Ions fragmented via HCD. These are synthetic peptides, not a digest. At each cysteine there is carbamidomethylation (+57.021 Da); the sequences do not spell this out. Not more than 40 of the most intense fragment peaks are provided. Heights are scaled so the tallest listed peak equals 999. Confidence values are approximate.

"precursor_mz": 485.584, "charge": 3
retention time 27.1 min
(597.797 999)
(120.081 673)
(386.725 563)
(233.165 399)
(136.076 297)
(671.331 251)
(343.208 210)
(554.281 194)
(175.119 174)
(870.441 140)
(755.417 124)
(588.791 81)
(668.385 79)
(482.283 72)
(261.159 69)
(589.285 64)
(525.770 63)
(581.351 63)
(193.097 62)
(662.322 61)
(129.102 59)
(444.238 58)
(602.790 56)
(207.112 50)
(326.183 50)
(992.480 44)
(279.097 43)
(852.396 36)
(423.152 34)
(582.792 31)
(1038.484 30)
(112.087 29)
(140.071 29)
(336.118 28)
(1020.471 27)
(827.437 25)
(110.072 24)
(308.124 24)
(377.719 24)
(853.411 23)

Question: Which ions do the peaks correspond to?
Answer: 597.797 (y_11++), 120.081 (immonium F), 386.725 (y_7++), 233.165 (a_2), 136.076 (immonium Y), 671.331 (y_12++), 343.208 (y_3), 554.281 (y_10++), 175.119 (y_1), 870.441 (y_8-NH3), 755.417 (y_7-NH3), 588.791 (y_11-H2O++), 668.385 (y_6-NH3), 482.283 (y_4-NH3), 261.159 (b_2), 589.285 (y_11-NH3++), 525.770 (y_9++), 581.351 (y_5-NH3), 662.322 (y_12-H2O++), 444.238 (y_8++), 326.183 (y_3-NH3), 279.097 (int. YD), 423.152 (int. SGYD), 112.087 (immonium R-NH3), 336.118 (int. GYD), 308.124 (int. SGY), 377.719 (y_7-H2O++)

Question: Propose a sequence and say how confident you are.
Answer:
- LFSGYDSSVRPAR - very high, 99%